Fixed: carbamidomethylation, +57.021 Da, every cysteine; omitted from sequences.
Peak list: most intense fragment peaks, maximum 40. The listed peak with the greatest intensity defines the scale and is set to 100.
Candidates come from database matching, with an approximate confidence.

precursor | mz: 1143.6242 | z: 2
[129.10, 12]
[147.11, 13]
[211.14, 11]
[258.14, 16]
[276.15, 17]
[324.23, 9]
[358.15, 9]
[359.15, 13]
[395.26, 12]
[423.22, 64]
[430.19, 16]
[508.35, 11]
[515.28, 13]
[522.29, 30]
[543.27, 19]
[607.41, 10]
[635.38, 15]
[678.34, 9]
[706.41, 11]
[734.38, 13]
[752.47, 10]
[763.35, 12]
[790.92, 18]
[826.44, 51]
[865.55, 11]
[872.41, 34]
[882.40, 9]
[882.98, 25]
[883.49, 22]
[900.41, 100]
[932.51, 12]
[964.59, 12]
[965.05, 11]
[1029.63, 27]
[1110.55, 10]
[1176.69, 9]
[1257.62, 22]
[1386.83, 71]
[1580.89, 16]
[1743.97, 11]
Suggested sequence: DKDAIYGHPLFPLLALVFEK - high
Error: -5.3 ppm
Explained intensity: 89%
Protein match: Homeobox protein Meis2 (MEIS2, O14770)
Location: 76-95
Neutral mass: 2285.234 Da
Residues the ladder does not order: D1-D3, P9-L10, P12-L13
Explained peaks: y1-H2O (129.10); y1 (147.11); internal PL (211.14); y2-H2O (258.14); y2 (276.15); internal PLL (324.23); internal YGH (358.15); b3 (359.15); internal PLLA (395.26); y3 (423.22); b4 (430.19); internal PLLAL (508.35); a5 (515.28); y4 (522.29); b5 (543.27); internal PLLALV (607.41); y6 (706.41); b13 2+ (734.38); b7 (763.35); b14 2+ (790.92); b15 2+ (826.44); a8 (872.41); b8-H2O (882.40); b16 2+ (882.98); b8 (900.41); b17 2+ (932.51); y9 (1029.63); b10 (1110.55); y10 (1176.69); b11 (1257.62); y12 (1386.83); y14 (1580.89); y15 (1743.97)

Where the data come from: The sample was obtained from Homo sapiens. Enzyme: trypsin. Fragmentation by HCD.